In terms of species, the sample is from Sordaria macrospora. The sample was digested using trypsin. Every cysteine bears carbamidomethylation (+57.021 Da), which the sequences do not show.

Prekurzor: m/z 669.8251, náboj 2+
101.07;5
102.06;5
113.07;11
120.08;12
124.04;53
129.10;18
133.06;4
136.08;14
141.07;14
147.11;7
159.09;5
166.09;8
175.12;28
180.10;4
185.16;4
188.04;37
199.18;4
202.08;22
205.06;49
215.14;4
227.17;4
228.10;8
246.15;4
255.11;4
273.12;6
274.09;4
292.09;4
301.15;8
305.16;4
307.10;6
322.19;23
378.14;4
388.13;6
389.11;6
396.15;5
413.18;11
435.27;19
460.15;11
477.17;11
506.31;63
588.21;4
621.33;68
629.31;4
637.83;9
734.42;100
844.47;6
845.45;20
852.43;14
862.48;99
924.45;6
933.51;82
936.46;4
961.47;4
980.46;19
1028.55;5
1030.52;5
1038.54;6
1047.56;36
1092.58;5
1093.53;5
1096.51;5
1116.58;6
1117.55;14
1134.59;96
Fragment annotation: 175.12 -> y1, 322.19 -> y2, 435.27 -> y3, 506.31 -> y4, 621.33 -> y5, 734.42 -> y6, 862.48 -> y7, 933.51 -> y8, 1047.56 -> y9, 1134.59 -> y10, 205.06 -> b2, 292.09 -> b3, 477.17 -> b5, 305.16 -> y2-NH3, 844.47 -> y7-H2O, 845.45 -> y7-NH3, 1030.52 -> y9-NH3, 1116.58 -> y10-H2O, 1117.55 -> y10-NH3, 141.07 -> b2-CH4SO, 228.10 -> b3-CH4SO, 274.09 -> b3-H2O, 388.13 -> b4-H2O, 389.11 -> b4-NH3, 413.18 -> b5-CH4SO, 460.15 -> b5-NH3, 588.21 -> b6-NH3, 637.83 -> precursor-CH4SO++, 202.08 -> internal SN, 255.11 -> internal SNA-H2O, 273.12 -> internal SNA, 101.07 -> immonium Q, 120.08 -> immonium F
Likeliest peptide: GM[+15.9949]SNAQLDALFR
Estimated confidence: 99%
Monoisotopic mass: 1337.6398 Da
Precursor mass error: -3.1 ppm
Bond coverage: 10 of 11
Protein: Uncharacterized protein (SMACR_03470, A0A8S8ZVP4)
Residues: 1031-1042